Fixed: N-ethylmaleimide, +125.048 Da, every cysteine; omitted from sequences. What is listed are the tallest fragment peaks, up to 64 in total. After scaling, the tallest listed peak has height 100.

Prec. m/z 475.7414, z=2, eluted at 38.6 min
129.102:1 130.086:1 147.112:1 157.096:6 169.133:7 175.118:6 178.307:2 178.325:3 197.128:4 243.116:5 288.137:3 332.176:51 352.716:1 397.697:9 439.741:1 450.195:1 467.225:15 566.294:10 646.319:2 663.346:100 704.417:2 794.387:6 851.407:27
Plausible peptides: {"VGMPVYER": "99%"}
Share of listed intensity explained: 94%; Protein: Acyl-CoA N-acyltransferase (FGENESH: predicted gene_3.32, A0A0K3CAZ7); Protein positions: 165-172; Order not fixed by the main ion series: Y6-E7
Labelled peaks: {"663.346": "y5", "332.176": "y5^2", "851.407": "y7", "467.225": "y3", "566.294": "y4", "397.697": "y6^2", "169.133": "PV-28 internal", "157.096": "b2", "794.387": "y6", "175.118": "y1", "197.128": "PV internal", "288.137": "b3", "646.319": "y5-17", "129.102": "a2", "450.195": "y3-17"}

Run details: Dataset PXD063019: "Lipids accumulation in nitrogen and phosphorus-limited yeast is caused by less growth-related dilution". Organisms in this study: Yarrowia lipolytica and Rhodotorula toruloides. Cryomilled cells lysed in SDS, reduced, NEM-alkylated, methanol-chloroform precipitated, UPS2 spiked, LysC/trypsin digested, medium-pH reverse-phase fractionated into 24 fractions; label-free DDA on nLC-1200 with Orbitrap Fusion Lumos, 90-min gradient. Sample conditions: strain: IFO0880; material: cells; method: label-free data-dependent acquisition, Orbitrap Fusion Lumos. The proteins were cleaved with trypsin. The technique used to fragment the peptides was HCD.